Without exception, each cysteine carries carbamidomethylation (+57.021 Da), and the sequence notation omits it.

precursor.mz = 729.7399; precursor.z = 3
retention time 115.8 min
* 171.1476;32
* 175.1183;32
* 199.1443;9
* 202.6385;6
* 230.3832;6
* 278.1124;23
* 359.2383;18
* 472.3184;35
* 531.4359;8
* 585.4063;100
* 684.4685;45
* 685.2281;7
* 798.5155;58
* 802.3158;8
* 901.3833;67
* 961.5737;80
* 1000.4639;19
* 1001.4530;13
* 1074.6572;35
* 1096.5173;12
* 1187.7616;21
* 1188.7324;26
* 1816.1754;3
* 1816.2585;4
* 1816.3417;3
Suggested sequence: VVGSADENEVLLYNVLLALR
How sure: 0.99
Mods: none
Error: +1.5 ppm
Intensity explained: 87%
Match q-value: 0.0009
Source protein: Coatomer subunit zeta (SMACR_05829, A0A8S8ZLV3)
Precursor neutral mass: 2186.198 Da
Peptide ends: one end was not made by the enzyme
Stretches of unproven order: G3-E9, A18-L19
Annotated peaks:
* 171.1476;32 [a2+]
* 175.1183;32 [y1+]
* 199.1443;9 [b2+]
* 202.6385;6 [unknown]
* 230.3832;6 [unknown]
* 278.1124;23 [int YN]
* 359.2383;18 [y3+]
* 472.3184;35 [y4+]
* 531.4359;8 [unknown]
* 585.4063;100 [y5+]
* 684.4685;45 [y6+]
* 685.2281;7 [unknown]
* 798.5155;58 [y7+]
* 802.3158;8 [unknown]
* 901.3833;67 [b9+]
* 961.5737;80 [y8+]
* 1000.4639;19 [b10+]
* 1001.4530;13 [unknown]
* 1074.6572;35 [y9+]
* 1096.5173;12 [b11-NH3+]
* 1187.7616;21 [y10+]
* 1188.7324;26 [unknown]
* 1816.1754;3 [unknown]
* 1816.2585;4 [unknown]
* 1816.3417;3 [unknown]

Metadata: Sample species: Sordaria macrospora. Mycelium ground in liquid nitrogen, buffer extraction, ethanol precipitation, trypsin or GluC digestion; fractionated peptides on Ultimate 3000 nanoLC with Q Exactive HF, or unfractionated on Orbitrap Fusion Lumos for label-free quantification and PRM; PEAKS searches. Protease used: trypsin.